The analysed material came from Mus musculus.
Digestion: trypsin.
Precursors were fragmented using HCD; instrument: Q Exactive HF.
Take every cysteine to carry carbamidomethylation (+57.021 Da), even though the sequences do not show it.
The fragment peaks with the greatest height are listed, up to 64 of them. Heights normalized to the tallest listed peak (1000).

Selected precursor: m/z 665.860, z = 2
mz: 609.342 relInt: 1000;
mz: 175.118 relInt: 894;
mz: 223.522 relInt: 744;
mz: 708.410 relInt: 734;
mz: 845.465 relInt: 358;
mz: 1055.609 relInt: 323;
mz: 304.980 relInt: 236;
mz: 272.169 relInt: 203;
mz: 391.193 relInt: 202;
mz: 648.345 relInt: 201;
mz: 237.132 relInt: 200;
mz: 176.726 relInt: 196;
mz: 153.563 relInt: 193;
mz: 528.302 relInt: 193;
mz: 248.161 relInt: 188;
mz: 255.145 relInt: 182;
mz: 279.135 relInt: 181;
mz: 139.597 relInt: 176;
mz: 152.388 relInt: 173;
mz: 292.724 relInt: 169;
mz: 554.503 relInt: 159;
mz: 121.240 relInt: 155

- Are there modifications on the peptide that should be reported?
  No, there is none to report.

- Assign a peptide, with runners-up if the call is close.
  - SSTPLHVHTVPR (confidence 99%)

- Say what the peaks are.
  y1 at 175.118 | y2 at 272.169 | y5 at 609.342 | y6 at 708.410 | y7 at 845.465 | y9 at 1055.609 | y9²⁺ at 528.302 | y2-NH3 at 255.145 | internal HV at 237.132

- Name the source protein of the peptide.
  Transcription factor ETV6 (Etv6, P97360), residues 29 to 40.

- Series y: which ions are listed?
  y1, y2, y5, y6, y7 and y9.